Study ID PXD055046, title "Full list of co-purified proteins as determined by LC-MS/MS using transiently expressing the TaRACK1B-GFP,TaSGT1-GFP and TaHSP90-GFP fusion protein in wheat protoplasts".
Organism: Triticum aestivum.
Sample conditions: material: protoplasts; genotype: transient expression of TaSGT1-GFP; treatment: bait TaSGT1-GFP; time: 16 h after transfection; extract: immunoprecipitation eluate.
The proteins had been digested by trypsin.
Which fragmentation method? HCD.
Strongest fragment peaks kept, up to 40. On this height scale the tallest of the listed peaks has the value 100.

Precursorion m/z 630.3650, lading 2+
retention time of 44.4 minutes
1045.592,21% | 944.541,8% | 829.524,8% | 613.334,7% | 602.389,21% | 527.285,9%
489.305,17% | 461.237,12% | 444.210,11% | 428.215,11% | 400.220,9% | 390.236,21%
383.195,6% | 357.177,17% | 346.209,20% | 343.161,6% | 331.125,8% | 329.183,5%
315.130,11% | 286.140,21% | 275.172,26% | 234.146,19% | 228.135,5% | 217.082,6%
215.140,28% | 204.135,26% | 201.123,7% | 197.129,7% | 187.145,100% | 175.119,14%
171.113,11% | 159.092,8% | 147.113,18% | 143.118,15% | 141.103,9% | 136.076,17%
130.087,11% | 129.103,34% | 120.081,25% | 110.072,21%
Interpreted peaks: y1 147.113, y2 234.146, y4 390.236, y5 489.305, y6 602.389, y8 829.524, y9 944.541, y10 1045.592, b2 215.140, y1-H2O 129.103, y1-NH3 130.087, b2-H2O 197.129, a2 187.145, int. TD 217.082, int. NI 228.135, int. TDN 331.125, int. DNI 343.161, int. LTDN 444.210
Sequence: TLTDNIIVGVSK
Est. probability: 99%
Could also be: n/a
Formula: C55H98N14O19
Share of listed intensity explained: 53%
Backbone bonds with an ion: 8 of 11